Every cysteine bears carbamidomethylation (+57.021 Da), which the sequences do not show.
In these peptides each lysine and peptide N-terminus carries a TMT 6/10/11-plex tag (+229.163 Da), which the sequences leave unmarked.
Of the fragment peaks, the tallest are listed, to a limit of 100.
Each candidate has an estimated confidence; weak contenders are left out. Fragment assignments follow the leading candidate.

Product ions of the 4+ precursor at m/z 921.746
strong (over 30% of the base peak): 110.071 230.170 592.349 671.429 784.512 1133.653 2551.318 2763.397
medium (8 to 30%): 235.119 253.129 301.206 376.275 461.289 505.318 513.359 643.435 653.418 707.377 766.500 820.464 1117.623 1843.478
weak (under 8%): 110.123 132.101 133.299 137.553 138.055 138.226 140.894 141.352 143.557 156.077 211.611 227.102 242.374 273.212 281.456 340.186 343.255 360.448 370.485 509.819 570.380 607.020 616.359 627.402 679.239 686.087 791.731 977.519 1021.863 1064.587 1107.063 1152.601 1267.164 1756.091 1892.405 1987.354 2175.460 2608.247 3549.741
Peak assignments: 784.512 b6, 2551.318 y18, 671.429 b5, 110.071 immonium H, 2763.397 y20, 592.349 y3, 230.170 tag ion, 1133.653 b9, 766.500 b6-H2O, 707.377 y4, 376.275 y1, 643.435 a5, 653.418 b5-H2O, 461.289 b7++, 513.359 b3, 505.318 y2, 820.464 y5, 235.119 internal HP, 301.206 b1, 570.380 b4, 227.102 internal PE, 340.186 internal PEI, 1064.587 y7, 509.819 b8++, 273.212 a1
Call: AVLGTIHPDPEIEESKQETSMILDSEK
Probability: 0.99
PTMs: only the fixed ones
Calculated mass: 3682.9584 Da
Cleavages seen: 14 of 26
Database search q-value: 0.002
Observed mass: 3682.955 Da
Order not fixed by the main ion series: V2-L3, P10-S20, M21-I22

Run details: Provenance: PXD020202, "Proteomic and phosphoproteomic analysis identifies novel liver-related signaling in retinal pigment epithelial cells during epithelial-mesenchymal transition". Sample species: Homo sapiens. The sample: strain: hiPSC-derived retinal pigment epithelium (from IMR-90 fibroblast iPSCs); material: cells. For digestion, trypsin was used. Measured on Q Exactive. Note that fragments of known charge are reported as if singly charged.